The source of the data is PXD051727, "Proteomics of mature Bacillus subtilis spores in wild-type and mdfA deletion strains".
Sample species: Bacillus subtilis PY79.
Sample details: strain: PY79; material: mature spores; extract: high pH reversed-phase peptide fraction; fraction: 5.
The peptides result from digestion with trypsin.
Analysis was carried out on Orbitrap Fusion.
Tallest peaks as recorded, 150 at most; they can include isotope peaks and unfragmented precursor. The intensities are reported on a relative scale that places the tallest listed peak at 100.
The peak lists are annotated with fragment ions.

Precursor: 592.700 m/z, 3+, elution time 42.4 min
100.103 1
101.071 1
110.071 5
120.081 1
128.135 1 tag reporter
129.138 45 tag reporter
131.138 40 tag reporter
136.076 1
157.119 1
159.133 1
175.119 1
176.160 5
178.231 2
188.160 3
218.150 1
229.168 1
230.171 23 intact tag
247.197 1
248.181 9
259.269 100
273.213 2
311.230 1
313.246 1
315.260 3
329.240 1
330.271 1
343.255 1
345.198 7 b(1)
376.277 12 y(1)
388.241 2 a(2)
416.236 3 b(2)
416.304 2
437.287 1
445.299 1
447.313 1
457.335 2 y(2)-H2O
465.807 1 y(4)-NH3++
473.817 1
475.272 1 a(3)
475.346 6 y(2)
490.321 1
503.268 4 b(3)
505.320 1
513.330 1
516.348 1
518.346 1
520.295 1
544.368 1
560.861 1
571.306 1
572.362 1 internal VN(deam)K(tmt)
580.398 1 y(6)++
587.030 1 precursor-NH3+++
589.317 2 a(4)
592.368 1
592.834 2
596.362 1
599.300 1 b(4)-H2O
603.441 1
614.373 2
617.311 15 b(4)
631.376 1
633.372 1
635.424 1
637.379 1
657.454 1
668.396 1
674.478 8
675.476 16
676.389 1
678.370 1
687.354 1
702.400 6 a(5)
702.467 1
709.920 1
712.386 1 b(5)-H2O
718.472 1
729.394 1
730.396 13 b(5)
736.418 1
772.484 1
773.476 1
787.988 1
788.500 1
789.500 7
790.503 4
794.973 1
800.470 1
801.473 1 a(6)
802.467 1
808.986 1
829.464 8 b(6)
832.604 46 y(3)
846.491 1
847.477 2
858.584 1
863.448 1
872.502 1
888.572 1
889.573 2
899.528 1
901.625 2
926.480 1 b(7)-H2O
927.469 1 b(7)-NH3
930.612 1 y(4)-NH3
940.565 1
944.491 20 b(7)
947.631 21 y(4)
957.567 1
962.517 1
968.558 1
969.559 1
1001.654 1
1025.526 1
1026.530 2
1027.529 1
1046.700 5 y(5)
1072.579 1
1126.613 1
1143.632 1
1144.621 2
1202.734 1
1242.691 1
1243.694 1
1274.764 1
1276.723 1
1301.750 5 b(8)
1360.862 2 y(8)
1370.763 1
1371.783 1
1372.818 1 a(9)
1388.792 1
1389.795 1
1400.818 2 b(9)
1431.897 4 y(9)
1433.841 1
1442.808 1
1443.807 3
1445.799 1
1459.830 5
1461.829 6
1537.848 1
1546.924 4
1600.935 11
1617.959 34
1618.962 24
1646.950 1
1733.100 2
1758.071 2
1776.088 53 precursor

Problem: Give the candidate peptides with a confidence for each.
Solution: (tmt)-DASNLVN(deam)K(tmt)VK(tmt) [0.99]

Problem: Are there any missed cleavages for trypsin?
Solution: The enzyme failed to cut after K8, giving a count of 1.